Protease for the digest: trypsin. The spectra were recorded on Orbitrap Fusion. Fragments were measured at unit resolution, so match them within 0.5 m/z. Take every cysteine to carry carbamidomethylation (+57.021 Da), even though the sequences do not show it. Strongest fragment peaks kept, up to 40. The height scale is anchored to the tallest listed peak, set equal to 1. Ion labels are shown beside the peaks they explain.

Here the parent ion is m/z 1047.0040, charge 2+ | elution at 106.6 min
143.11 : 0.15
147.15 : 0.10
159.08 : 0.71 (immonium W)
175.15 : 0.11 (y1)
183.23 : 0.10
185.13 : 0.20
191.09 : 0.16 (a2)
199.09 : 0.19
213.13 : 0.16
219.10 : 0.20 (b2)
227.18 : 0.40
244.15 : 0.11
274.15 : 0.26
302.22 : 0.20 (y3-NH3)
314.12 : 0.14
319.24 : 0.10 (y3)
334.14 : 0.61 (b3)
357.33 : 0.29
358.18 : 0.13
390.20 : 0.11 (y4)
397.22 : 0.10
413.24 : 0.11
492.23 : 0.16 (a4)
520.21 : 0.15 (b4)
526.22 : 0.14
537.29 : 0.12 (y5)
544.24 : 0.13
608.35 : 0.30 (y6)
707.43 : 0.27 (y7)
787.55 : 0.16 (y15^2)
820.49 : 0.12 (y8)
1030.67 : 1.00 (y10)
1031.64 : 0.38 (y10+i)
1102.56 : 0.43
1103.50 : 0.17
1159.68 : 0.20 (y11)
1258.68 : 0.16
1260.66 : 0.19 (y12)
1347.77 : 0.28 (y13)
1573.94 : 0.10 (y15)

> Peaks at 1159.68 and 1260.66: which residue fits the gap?
For a gap of 100.98, the match is threonine (T), with residue mass 101.05.

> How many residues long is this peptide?
It contains 19 residues.

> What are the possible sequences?
* SMDWPESTEPLIVAFASGR - firm

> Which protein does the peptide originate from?
Choloylglycine hydrolase, putative (MSMEG_5454, A0R3F5), residues 19 to 37.